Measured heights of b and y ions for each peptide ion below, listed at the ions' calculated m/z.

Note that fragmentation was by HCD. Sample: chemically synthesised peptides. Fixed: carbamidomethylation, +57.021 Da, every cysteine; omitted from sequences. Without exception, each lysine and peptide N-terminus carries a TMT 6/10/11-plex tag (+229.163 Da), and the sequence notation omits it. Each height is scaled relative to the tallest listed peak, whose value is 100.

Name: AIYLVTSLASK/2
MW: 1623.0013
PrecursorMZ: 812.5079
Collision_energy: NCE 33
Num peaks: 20
301.207 76 b1
376.276 34 y1
414.291 91 b2
463.308 47 y2
534.345 48 y3
577.355 77 b3
647.429 23 y4
690.439 88 b4
734.461 44 y5
789.507 80 b5
835.509 100 y6
890.555 32 b6
934.577 65 y7
977.587 13 b7
1047.661 33 y8
1090.671 8 b8
1161.708 15 b9
1210.724 46 y9
1248.740 6 b10
1323.808 18 y10

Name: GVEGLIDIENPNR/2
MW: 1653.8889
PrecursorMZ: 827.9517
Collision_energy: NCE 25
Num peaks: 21
175.119 13 y1
287.192 10 b1
386.215 13 y3
386.260 18 b2
500.258 54 y4
515.303 33 b3
572.324 7 b4
629.300 5 y5
685.408 20 b5
742.384 100 y6
798.492 18 b6
857.411 14 y7
913.519 100 b7
970.495 13 y8
1026.603 11 b8
1083.579 4 y9
1140.601 25 y10
1155.646 36 b9
1269.689 31 b10
1368.712 4 y12
1480.785 7 b12

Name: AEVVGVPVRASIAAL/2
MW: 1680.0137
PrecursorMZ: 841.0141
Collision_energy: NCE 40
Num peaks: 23
132.102 4 y1
203.139 3 y2
301.207 32 b1
430.250 80 b2
529.318 38 b3
568.853 6 b9^2
604.372 2 b10^2
628.387 24 b4
647.888 7 b11^2
685.408 66 b5
701.430 4 y7
704.430 4 b12^2
739.948 6 b13^2
775.467 4 b14^2
784.477 100 b6
881.529 3 b7
897.552 19 y9
980.598 4 b8
996.620 3 y10
1053.641 22 y11
1152.710 16 y12
1251.778 12 y13
1380.821 11 y14

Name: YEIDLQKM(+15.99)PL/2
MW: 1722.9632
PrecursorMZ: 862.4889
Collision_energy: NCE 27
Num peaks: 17
229.155 5 y2
376.190 5 y3
393.234 15 b1
522.276 20 b2
635.360 11 b3
674.897 34 b7^2
733.448 8 y4
748.415 100 b8^2
750.387 46 b4
796.942 4 b9^2
974.591 18 y6
991.530 7 b6
1089.618 4 y7
1202.702 4 y8
1331.744 4 y9
1348.788 3 b7
1495.823 2 b8

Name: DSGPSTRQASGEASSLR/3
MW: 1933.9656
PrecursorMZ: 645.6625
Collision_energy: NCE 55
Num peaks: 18
175.119 100 y1
288.203 9 y2
345.197 47 b1
375.235 3 y3
432.229 27 b2
462.267 8 y4
465.746 6 b7^2
489.251 67 b3
533.304 9 y5
586.303 9 b4
637.320 6 b11^2
673.335 11 b5
701.842 3 b12^2
719.368 3 y7
774.383 5 b6
806.400 6 y8
877.437 5 y9
1005.496 3 y10

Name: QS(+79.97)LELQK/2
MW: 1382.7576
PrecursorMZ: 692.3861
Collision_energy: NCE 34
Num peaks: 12
358.229 100 b1
376.276 99 y1
504.334 49 y2
525.227 9 b2
617.418 63 y3
638.311 5 b3
746.461 41 y4
767.354 17 b4
859.545 48 y5
880.438 8 b5
1008.496 7 b6
1026.543 6 y6

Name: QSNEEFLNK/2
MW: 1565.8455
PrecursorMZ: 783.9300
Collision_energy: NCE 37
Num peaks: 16
358.229 97 b1
376.276 98 y1
445.261 32 b2
490.319 83 y2
559.304 37 b3
603.403 54 y3
688.346 59 b4
750.471 57 y4
817.389 100 b5
879.514 30 y5
964.457 75 b6
1008.556 18 y6
1077.541 44 b7
1122.599 16 y7
1191.584 37 b8
1209.631 62 y8

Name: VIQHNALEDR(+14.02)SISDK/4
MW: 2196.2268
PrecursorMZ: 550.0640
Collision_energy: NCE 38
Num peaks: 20
329.239 26 b1
354.224 26 b4^2
376.276 23 y1
411.245 40 b5^2
442.323 46 b2
446.764 17 b6^2
474.787 19 y6^2
491.303 6 y2
532.301 20 y7^2
543.292 8 y12^3
570.381 100 b3
578.335 17 y3
596.822 26 y8^2
653.364 36 y9^2
688.883 66 y10^2
691.419 5 y4
707.440 4 b4
745.904 73 y11^2
778.451 8 y5
814.434 9 y12^2

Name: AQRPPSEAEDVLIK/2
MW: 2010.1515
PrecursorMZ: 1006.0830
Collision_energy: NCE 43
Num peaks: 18
301.207 62 b1
376.276 100 y1
429.266 56 b2
489.360 51 y2
585.367 59 b3
598.317 9 b9^2
602.444 27 y3
655.831 99 b10^2
701.512 26 y4
705.365 16 b11^2
761.907 5 b12^2
816.539 5 y5
995.547 17 b7
1195.627 12 b9
1310.654 91 b10
1409.722 4 b11
1426.799 10 y11
1522.806 5 b12

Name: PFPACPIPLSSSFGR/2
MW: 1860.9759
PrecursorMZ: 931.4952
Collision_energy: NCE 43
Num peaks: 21
175.119 34 y1
232.140 12 y2
327.223 14 b1
379.209 13 y3
466.241 13 y4
474.291 100 b2
553.273 12 y5
571.344 6 b3
640.305 10 y6
642.381 32 b4
753.389 3 y7
802.412 36 b5
850.442 29 y8
899.465 4 b6
963.526 2 y9
1012.549 8 b7
1060.579 18 y10
1220.609 3 y11
1291.646 3 y12
1388.699 16 y13
1535.767 2 y14

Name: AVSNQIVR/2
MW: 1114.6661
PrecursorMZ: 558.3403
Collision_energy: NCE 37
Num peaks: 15
175.119 95 y1
258.169 3 y4^2
274.187 9 y2
301.207 29 b1
387.271 4 y3
400.276 32 b2
487.308 16 b3
515.330 3 y4
601.351 29 b4
629.373 3 y5
716.405 26 y6
729.409 100 b5
815.473 34 y7
842.493 44 b6
941.562 23 b7

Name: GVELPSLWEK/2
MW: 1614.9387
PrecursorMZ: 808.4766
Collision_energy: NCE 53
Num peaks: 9
287.192 100 b1
376.276 19 y1
386.260 68 b2
505.318 7 y2
515.303 78 b3
628.387 14 b4
691.398 2 y3
725.440 2 b5
812.472 2 b6